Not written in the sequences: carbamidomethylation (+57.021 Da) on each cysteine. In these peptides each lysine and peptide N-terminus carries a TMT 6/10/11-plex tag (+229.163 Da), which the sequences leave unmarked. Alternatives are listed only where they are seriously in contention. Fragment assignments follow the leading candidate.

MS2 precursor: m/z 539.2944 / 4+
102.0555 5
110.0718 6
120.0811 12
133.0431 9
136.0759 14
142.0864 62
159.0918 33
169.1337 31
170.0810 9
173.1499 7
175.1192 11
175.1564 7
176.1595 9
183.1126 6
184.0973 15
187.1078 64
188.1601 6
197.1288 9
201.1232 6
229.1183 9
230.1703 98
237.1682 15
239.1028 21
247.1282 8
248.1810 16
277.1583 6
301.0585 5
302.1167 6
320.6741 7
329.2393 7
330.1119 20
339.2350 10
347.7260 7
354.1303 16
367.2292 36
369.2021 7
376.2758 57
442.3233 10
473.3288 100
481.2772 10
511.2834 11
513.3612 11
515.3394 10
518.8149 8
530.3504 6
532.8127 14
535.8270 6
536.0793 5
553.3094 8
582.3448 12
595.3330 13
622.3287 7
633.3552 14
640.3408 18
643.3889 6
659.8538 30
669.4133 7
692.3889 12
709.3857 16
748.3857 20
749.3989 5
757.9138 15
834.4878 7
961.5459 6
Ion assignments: 175.1192: y1 +R, 961.5459: y6, 481.2772: y6^2, 595.3330: y8^2 +DI, 659.8538: y9^2 +E, 709.3857: y10^2 +V, 757.9138: y11^2 +P, 367.2292: b1 +H, 553.3094: b2 +W, 277.1583: b2^2, 640.3408: b3 +S, 320.6741: b3^2, 369.2021: b4^2 +P, 749.3989: y11-NH3^2, 622.3287: b3-H2O, 339.2350: a1, 530.3504: int(TAK), 102.0555: imm. E, 110.0718: imm. H, 133.0431: imm. C(cam), 159.0918: imm. W, 230.1703: whole tag
Possible identities: {"HWSPVEDICTAKPR": "99%"}
Modifications: only the fixed ones
Calculated mass: 2153.1457 Da
Backbone bonds with an ion: 8 of 13
Precursor neutral mass: 2153.148 Da
Order taken from the database: D7-I8, C9-P13

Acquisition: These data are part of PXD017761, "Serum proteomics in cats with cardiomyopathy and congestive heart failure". Taxonomy: Felis catus. Sample conditions: material: serum. The peptides come from proteins digested with trypsin. Acquisition instrument: Q Exactive.